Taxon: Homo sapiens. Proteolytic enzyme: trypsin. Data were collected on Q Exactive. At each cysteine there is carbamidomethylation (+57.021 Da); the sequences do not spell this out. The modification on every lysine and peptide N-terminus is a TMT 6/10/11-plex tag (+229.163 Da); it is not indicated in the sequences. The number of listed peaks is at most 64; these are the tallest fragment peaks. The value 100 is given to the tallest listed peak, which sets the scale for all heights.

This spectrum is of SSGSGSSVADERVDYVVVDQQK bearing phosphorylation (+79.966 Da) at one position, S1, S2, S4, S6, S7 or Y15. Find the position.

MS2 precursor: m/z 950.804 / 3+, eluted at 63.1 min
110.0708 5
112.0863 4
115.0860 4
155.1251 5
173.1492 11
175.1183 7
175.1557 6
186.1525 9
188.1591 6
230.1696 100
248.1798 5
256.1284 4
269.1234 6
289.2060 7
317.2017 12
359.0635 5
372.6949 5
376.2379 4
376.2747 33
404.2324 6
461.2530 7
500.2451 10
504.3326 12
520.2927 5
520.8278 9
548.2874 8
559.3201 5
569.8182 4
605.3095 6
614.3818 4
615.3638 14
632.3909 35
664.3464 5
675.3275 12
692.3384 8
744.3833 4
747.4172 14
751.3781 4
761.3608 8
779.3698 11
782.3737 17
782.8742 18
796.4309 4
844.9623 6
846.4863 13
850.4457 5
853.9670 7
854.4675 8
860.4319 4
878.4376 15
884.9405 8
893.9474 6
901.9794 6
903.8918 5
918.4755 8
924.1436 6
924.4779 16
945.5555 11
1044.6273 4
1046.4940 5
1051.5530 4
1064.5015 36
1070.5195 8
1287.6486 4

So it is Y15: SSGSGSSVADERVDY(+79.97)VVVDQQK. When tested against b14++ at 782.3737, b8 at 878.4376 and b10 at 1064.5015, the placement at Y15 holds and the placement at S7 does not. The ion evidence from b14++ at 782.3737, b8 at 878.4376 and b10 at 1064.5015 matches a modified Y15 and not a modification on S6. The assignment to Y15 agrees with b14++ at 782.3737, b8 at 878.4376 and b10 at 1064.5015, while the assignment to S4 does not.

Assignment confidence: near certain
Assigned peaks: 112.0863: immonium R-NH3; 230.1696: whole tag; 289.2060: a1; 317.2017: b1; 359.0635: int DY(+79.97); 376.2379: a2; 376.2747: y1; 404.2324: b2; 461.2530: b3; 500.2451: int DERV; 504.3326: y2; 520.2927: a4; 548.2874: b4; 605.3095: b5; 614.3818: y3-H2O; 615.3638: y3-NH3; 632.3909: y3; 664.3464: a6; 675.3275: b12++; 692.3384: b6; 747.4172: y4; 751.3781: y10++; 761.3608: b7-H2O; 779.3698: b7; 782.3737: b14++; 782.8742: b14++ 13C; 846.4863: y5; 850.4457: a8; 860.4319: b8-H2O; 878.4376: b8; 884.9405: y12-H2O++; 893.9474: y12++; 903.8918: b15++; 945.5555: y6; 1044.6273: y7; 1046.4940: b10-H2O; 1064.5015: b10; 1287.6486: y8